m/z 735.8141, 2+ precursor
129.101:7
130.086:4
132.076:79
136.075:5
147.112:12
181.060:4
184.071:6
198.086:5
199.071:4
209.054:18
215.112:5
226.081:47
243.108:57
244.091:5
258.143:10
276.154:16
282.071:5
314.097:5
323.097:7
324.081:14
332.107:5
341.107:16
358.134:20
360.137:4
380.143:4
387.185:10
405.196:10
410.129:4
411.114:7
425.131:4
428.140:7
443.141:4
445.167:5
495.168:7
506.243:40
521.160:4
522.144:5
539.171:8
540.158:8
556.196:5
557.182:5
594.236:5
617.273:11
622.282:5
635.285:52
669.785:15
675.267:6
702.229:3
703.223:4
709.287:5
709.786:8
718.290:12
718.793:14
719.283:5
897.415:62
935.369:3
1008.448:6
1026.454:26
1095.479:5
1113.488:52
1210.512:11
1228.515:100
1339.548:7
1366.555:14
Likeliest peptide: NQDSEYVETEEK, probability 99%
Chemical formula: C60H91N15O28; Mass error: -1.5 ppm; Bonds covered: 9 of 11; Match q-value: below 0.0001; Protein match: Vitellogenin-3 (vit-3, Q9N4J2); Protein's organism: Caenorhabditis elegans; Observed mass: 1469.614 Da; Stretches of unproven order: N1-Q2, Y6-V7
Fragment assignments:
  1228.515 y10
  897.415 y7
  243.108 b2
  635.285 y5
  1113.488 y9
  226.081 b2-NH3
  506.243 y4
  1026.454 y8
  358.134 b3
  276.154 y2
  341.107 b3-NH3
  669.785 y11-H2O²⁺
  147.112 y1
  617.273 y5-H2O
  1210.512 y10-H2O
  387.185 y3-H2O
  405.196 y3
  258.143 y2-H2O
  129.101 y1-H2O
  1339.548 y11-NH3
  495.168 DSEY internal
  428.140 b4-NH3
  1008.448 y8-H2O
  556.196 b5-H2O
  244.091 QD internal
  314.097 DSE-H2O internal
  557.182 b5-NH3
  445.167 b4
  136.075 imm(Y)
  332.107 DSE internal
  215.112 a2
  1095.479 y9-H2O
  360.137 ETE internal
  380.143 SEY internal
  130.086 y1-NH3

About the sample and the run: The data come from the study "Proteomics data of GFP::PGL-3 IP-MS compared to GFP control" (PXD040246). Biological source: Caenorhabditis elegans. Proteolysis: trypsin. The spectra come from Orbitrap Exploris 480, and fragmentation was by HCD.